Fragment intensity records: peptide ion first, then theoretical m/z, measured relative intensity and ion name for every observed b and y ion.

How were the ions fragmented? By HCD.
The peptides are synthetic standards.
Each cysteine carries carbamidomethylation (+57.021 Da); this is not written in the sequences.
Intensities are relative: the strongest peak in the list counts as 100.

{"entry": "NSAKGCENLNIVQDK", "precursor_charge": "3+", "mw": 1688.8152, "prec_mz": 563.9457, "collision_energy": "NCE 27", "mz_values": [147.113,202.082,262.140,273.119,301.679,358.701,374.158,390.198,401.214,415.243,431.180,458.236,487.722,489.267,544.743,601.285,602.351,618.266,709.359,716.394,744.877,747.309,788.393,829.478,861.352,943.521,974.436,1088.479,1289.615], "intensity_values": [3,17,17,5,5,2,4,25,1,6,29,1,20,75,12,9,55,4,5,100,29,16,15,19,40,5,7,9,2], "label": ["y1","b2","y2","b3","y5++","y6++","b7++","y3","b4","y7++","b8++","b5","b9++","y4","b10++","b11++","y5","b6","y12++","y6","y13++","b7","y14++","y7","b8","y8","b9","b10","y11"]}

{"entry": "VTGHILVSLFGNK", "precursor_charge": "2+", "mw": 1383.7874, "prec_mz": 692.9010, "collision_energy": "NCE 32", "mz_values": [147.113,201.123,261.156,318.177,395.204,465.246,508.288,564.332,592.843,621.372,665.362,720.440,764.430,807.472,877.514,920.556,990.598,1184.679], "intensity_values": [39,25,16,35,72,40,48,33,11,30,54,24,42,11,100,17,51,15], "label": ["y1","b2","y2","y3","b4","y4","b5","y10++","y11++","b6","y6","b7","y7","b8","y8","b9","y9","y11"]}

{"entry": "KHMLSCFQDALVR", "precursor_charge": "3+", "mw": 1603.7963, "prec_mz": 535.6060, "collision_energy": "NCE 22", "mz_values": [175.119,266.161,274.187,299.163,351.201,379.178,387.271,397.202,424.735,452.712,458.309,504.750,510.286,516.741,548.266,573.336,574.255,597.318,604.808,609.773,666.315,670.328,701.394,715.850,738.858,757.348,848.462,904.417], "intensity_values": [10,9,9,3,13,14,18,10,10,30,34,12,19,67,12,100,38,7,13,19,15,6,53,6,5,16,18,9], "label": ["y1","b2","y2","b5++","y6++","b6++","y3","b3","y7++","b7++","y4","y8++","b4","b8++","y9++","y5","b9++","b5","y10++","b10++","b11++","y11++","y6","b12++","y12++","b6","y7","b7"]}

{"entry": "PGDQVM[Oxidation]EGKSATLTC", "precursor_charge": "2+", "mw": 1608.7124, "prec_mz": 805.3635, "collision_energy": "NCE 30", "mz_values": [155.081,179.048,270.108,280.096,393.180,398.167,494.228,497.235,565.265,609.277,644.271,665.819,716.343,780.392,830.335,837.413,958.430,966.456,1045.462,1113.491,1116.499,1212.560,1217.547,1330.631,1431.678,1512.667], "intensity_values": [5,73,25,100,12,44,5,40,2,7,19,13,18,3,8,17,17,13,5,23,10,10,9,17,4,2], "label": ["b2","y1","b3","y2","y3","b4","y4","b5","y5","b12++","b6","b13++","b14++","y7","b8","y8","b9","y9","b10","y10","b11","y11","b12","b13","b14","y14"]}

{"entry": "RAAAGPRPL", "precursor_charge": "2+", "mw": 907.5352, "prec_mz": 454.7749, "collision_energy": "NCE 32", "mz_values": [228.146,229.155,299.183,340.701,341.206,370.220,389.228,427.241,482.309,524.294,539.330,610.367,680.395,681.404,752.441], "intensity_values": [4,72,4,100,33,11,5,35,5,9,11,11,2,26,37], "label": ["b2","y2","b3","b7++","y7++","b4","b8++","b5","y4","b6","y5","y6","b7","y7","y8"]}

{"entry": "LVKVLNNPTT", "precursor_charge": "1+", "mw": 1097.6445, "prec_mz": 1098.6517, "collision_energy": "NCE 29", "mz_values": [213.160,318.166,341.255,432.209,440.323,546.252,553.407,659.336,667.450,758.404,781.493,878.546,886.499,979.594,985.568], "intensity_values": [11,44,32,19,75,11,56,20,50,19,100,13,32,19,3], "label": ["b2","y3","b3","y4","b4","y5","b5","y6","b6","y7","b7","b8","y8","b9","y9"]}

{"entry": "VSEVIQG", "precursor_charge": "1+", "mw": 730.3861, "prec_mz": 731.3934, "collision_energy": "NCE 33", "mz_values": [187.108,204.098,316.150,317.182,415.219,528.303], "intensity_values": [12,16,100,10,43,5], "label": ["b2","y2","b3","y3","b4","b5"]}

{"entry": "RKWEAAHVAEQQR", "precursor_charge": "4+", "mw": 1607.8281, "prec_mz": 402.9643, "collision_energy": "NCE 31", "mz_values": [175.119,236.145,285.203,293.824,300.666,303.178,326.847,336.185,350.526,365.696,371.703,393.540,431.236,434.225,440.233,469.744,489.767,505.262,525.286,560.279,569.784,589.807,600.325,631.316,671.362,730.384,742.399,879.458], "intensity_values": [15,2,5,11,1,11,3,2,1,2,3,2,22,6,100,2,9,44,5,43,2,3,2,40,2,7,8,1], "label": ["y1","b3++","b2","b7+++","b4++","y2","b8+++","b5++","b9+++","y6++","b6++","b10+++","y3","y7++","b7++","y8++","b8++","y9++","b9++","y4","y10++","b10++","b4","y5","b5","y6","b6","b7"]}

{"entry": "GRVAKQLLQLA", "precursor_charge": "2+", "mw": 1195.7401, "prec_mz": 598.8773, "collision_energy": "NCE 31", "mz_values": [203.139,214.130,320.698,331.198,377.240,384.235,433.782,444.282,497.811,512.330,554.353,570.367,640.389,685.424,753.473,866.557,994.616], "intensity_values": [22,9,8,25,30,28,34,5,100,23,83,3,24,16,46,79,26], "label": ["y2","b2","b6++","y3","b7++","b4","b8++","y4","b9++","b5","b10++","y10++","b6","y6","b7","b8","b9"]}